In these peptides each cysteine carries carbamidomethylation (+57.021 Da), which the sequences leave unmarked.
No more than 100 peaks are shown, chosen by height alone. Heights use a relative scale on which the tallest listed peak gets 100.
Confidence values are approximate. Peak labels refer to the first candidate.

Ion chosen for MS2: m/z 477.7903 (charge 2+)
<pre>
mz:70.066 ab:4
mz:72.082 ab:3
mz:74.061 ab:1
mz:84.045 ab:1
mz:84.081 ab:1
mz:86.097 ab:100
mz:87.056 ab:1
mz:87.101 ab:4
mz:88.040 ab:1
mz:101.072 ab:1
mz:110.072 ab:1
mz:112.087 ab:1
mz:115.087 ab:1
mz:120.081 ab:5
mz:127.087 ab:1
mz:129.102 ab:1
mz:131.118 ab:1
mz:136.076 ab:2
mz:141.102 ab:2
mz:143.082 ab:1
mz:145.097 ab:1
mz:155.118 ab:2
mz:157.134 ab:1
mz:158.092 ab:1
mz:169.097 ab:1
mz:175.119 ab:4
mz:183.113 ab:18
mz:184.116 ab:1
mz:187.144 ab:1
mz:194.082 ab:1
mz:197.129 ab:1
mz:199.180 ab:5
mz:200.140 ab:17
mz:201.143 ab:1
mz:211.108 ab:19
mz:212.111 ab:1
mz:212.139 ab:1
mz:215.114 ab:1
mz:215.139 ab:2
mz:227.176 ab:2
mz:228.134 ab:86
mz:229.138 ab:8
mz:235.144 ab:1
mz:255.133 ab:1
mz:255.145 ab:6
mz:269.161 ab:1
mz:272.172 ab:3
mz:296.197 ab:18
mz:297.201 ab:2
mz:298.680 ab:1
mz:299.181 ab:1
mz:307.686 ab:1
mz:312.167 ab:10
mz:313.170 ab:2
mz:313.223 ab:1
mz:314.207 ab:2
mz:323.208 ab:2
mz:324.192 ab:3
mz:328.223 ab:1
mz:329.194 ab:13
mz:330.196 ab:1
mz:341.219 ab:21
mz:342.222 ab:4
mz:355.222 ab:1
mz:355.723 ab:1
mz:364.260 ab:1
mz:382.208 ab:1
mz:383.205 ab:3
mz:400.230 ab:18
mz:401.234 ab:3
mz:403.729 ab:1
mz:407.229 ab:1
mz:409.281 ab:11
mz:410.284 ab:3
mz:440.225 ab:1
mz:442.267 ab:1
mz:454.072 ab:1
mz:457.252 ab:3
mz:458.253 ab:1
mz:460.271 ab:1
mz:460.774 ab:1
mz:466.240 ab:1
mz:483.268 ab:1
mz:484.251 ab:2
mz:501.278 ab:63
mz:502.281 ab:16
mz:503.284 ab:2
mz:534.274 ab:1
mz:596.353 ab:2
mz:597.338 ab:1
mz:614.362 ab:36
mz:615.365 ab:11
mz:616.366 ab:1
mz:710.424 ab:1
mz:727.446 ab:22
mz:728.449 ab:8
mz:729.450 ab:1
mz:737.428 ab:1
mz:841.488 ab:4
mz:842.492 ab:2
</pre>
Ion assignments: 175.12 y1, 272.17 y2, 329.19 y3, 400.23 y4, 501.28 y5, 614.36 y6, 307.69 y6++, 727.45 y7, 841.49 y8, 228.13 b2, 341.22 b3, 158.09 y1-NH3, 255.15 y2-NH3, 312.17 y3-NH3, 383.21 y4-NH3, 483.27 y5-H2O, 484.25 y5-NH3, 596.35 y6-H2O, 597.34 y6-NH3, 298.68 y6-H2O++, 710.42 y7-NH3, 355.22 y7-H2O++, 211.11 b2-NH3, 323.21 b3-H2O, 324.19 b3-NH3, 200.14 a2, 313.22 a3, 187.14 LT-CO internal, 197.13 LT-H2O internal, 199.18 LL-CO internal, 215.14 LT internal, 227.18 LL internal, 328.22 LLT internal, 442.27 NLLT internal, 70.07 immonium P, 74.06 immonium T, 86.10 immonium L/I, 87.06 immonium N, 112.09 immonium R-NH3, 87.10 immonium L/I 13C, 201.14 a2 13C, 212.11 b2-NH3 13C, 229.14 b2 13C, 313.17 y3-NH3 13C, 330.20 y3 13C, 342.22 b3 13C, 401.23 y4 13C, 502.28 y5 13C, 503.28 y5 13C2, 615.37 y6 13C, 616.37 y6 13C2, 728.45 y7 13C, 729.45 y7 13C2, 842.49 y8 13C
Candidate sequences:
- LNLLTAGPR, probability 0.99
Measured neutral mass: 953.566 Da; Residues whose order the peaks leave open: none

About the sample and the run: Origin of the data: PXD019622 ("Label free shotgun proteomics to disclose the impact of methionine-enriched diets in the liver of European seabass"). Taxon: Dicentrarchus labrax. The sample: material: liver; time: 85 days of feeding. Cleavage enzyme: trypsin. Analysis was carried out on Q Exactive.